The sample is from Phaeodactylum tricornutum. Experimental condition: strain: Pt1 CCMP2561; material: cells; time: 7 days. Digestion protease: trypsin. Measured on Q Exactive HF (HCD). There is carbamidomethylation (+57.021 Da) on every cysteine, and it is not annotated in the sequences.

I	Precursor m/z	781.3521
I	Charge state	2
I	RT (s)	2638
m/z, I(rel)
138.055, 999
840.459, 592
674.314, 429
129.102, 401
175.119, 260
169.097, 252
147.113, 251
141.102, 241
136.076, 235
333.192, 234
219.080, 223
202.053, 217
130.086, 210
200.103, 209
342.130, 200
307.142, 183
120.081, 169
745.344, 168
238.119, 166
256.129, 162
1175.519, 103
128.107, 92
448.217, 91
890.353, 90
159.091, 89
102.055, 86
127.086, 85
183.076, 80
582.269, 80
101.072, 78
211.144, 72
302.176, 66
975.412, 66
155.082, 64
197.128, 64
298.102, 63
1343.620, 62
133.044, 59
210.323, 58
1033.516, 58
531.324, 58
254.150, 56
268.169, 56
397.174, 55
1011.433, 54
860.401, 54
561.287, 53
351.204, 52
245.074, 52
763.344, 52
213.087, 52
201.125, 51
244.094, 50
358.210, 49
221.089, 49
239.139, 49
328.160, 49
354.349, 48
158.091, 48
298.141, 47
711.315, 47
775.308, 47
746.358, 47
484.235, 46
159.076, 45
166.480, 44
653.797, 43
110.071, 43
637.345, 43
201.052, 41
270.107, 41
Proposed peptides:
1. AM[+15.9949]PASIDDAPEDWK, probable, 90%
Chemical formula: C67H100N16O25S
Matched intensity: 35%
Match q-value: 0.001
From protein: Uncharacterized protein (PTTT1_LOCUS52116, A0A8J9TZC9)
Protein positions: 216-229
Peak identities:
- y5, 674.314
- y1-H2O, 129.102
- y1, 147.113
- y2, 333.192
- b2, 219.080
- y1-NH3, 130.086
- int PED, 342.130
- y6, 745.344
- int PAS-H2O, 238.119
- int PAS, 256.129
- y10, 1175.519
- y3, 448.217
- imm(W), 159.091
- imm(E), 102.055
- y8, 975.412
- b2-CH4SO, 155.082
- y12, 1343.620
- int APE, 298.141